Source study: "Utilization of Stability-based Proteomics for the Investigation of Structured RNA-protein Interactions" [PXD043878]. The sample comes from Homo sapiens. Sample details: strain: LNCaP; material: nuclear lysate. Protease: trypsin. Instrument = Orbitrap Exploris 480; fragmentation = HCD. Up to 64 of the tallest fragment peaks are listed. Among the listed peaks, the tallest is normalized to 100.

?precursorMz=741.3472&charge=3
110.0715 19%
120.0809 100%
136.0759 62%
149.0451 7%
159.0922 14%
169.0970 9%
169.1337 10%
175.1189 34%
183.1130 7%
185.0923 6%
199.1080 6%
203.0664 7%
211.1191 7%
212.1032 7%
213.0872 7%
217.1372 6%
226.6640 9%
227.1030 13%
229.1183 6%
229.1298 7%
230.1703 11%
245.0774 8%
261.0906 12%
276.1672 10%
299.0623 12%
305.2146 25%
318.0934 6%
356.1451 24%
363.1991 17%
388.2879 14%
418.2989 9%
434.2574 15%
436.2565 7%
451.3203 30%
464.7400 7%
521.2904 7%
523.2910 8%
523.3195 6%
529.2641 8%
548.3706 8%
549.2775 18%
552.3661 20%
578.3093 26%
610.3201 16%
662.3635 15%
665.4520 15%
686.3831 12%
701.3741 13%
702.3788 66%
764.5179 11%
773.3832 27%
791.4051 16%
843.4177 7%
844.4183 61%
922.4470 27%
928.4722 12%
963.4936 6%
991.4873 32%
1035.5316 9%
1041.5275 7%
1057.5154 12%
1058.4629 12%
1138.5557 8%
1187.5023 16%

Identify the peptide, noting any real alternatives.
1. [TMTpro]-ESGYSDDEIMELWSTR (99%)

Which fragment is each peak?
Y immonium (136.0759), y1 (175.1189), y7 (922.4470), b3 (578.3093), cleaved tag (305.2146), y4 (549.2775), y3 (363.1991), y6 (791.4051), b8 (1187.5023), y5 (662.3635), b1 (434.2574), W immonium (159.0922), b7 (1058.4629), y2 (276.1672), y8 (1035.5316), b2 (521.2904), int. SDD (318.0934)

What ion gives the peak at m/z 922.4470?
You are looking at y7 at m/z 922.4470, which corresponds to the last 7 residues (MELWSTR), charge 1+.

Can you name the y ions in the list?
y1, y2, y3, y4, y5, y6, y7 and y8.